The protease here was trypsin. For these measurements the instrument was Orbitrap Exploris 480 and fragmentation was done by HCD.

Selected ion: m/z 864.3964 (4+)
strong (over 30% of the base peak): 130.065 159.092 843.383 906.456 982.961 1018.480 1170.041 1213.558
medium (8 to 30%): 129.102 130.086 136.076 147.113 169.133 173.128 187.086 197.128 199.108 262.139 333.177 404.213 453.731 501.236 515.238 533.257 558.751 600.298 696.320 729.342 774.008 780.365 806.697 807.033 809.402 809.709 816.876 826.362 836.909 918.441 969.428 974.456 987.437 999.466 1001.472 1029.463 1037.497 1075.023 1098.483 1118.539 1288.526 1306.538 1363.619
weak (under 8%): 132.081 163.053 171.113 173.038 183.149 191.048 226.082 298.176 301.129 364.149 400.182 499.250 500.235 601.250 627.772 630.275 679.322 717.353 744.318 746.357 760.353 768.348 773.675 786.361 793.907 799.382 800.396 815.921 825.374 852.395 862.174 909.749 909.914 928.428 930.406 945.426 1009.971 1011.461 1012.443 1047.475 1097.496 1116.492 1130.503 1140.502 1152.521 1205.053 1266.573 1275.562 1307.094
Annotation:
129.10	y1-H2O
130.09	y1-NH3
136.08	Imm-Y
147.11	y1
159.09	Imm-W
163.05	internal SC-CO
169.13	a2
171.11	internal PT-CO
173.04	internal SC-H2O
191.05	internal SC
197.13	b2
199.11	internal PT
262.14	y2
298.18	b3
301.13	internal GGW
333.18	y3
364.15	internal AEY
400.18	internal PTSN
404.21	y4
453.73	y8²⁺
499.25	b5
533.26	y5
600.30	b6
630.28	internal PTSNTE
679.32	y17³⁺
696.32	y6
729.34	b7
768.35	b21³⁺
780.37	y13²⁺
786.36	b8
806.70	b22³⁺
807.03	b22³⁺ M+1
809.40	y7
825.37	b9-H2O
826.36	b9-NH3
836.91	y14²⁺
843.38	b9
906.46	y8
918.44	y15²⁺
974.46	y16-NH3²⁺
982.96	y16²⁺
1001.47	a10
1009.97	y17-NH3²⁺
1011.46	b10-H2O
1012.44	b10-NH3
1018.48	y17²⁺
1029.46	b10
1037.50	y9
1075.02	y18²⁺
1098.48	b11-H2O
1116.49	b11
1118.54	y19²⁺
1152.52	y10
1170.04	y20²⁺
1205.05	y21-NH3²⁺
1213.56	y21²⁺
1266.57	y11
1288.53	b13-H2O
1306.54	b13
1363.62	y24²⁺
Proposed peptide: VPTSNTEGGWSCSLAEYIRHNDMPIYEAADK
Estimated probability: 0.60
Alternatives: PVTSNTEGGWSCSLAEYIRHNDMPIYEAADK (confidence 0.40)
These differ by one swap of neighbours.